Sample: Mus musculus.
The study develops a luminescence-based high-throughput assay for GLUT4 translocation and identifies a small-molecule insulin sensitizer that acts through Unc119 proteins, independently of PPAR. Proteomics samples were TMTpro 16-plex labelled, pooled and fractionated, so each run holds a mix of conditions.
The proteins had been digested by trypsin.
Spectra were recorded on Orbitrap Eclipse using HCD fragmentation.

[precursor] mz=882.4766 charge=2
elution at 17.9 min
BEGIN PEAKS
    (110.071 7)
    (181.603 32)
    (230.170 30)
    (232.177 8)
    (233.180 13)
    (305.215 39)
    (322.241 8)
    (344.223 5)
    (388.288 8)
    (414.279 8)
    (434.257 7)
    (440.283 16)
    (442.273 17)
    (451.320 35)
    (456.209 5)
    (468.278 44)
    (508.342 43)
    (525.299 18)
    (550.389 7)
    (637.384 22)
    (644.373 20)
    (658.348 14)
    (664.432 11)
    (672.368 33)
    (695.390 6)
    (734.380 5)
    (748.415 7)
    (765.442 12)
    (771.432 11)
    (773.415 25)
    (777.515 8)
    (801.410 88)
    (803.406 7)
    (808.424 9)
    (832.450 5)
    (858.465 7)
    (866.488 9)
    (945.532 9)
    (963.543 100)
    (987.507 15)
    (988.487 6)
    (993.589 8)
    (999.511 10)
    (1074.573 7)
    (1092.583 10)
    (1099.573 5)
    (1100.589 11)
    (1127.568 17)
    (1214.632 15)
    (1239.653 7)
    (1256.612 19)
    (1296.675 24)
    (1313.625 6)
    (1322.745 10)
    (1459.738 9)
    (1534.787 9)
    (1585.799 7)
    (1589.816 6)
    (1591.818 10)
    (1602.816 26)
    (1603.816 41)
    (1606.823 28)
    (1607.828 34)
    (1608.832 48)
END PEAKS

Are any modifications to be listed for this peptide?
Modified: yes (a TMTpro tag on the N-terminus and a TMTpro tag on K10).

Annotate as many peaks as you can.
451.320 y(1); 508.342 y(2); 637.384 y(3); 765.442 y(4); 866.488 y(5); 963.543 y(6); 1092.583 y(7); 1239.653 y(8); 1296.675 y(9); 468.278 b(1); 525.299 b(2); 672.368 b(3); 801.410 b(4); 999.511 b(6); 1127.568 b(7); 1256.612 b(8); 1313.625 b(9); 748.415 y(4)-NH3; 945.532 y(6)-H2O; 1074.573 y(7)-H2O; 440.283 a(1); 644.373 a(3); 773.415 a(4); 1099.573 a(7); 456.209 internal EPTQ; 305.215 intact tag

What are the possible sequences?
[TMTpro]-YGFEPTQEGK[TMTpro] (99%)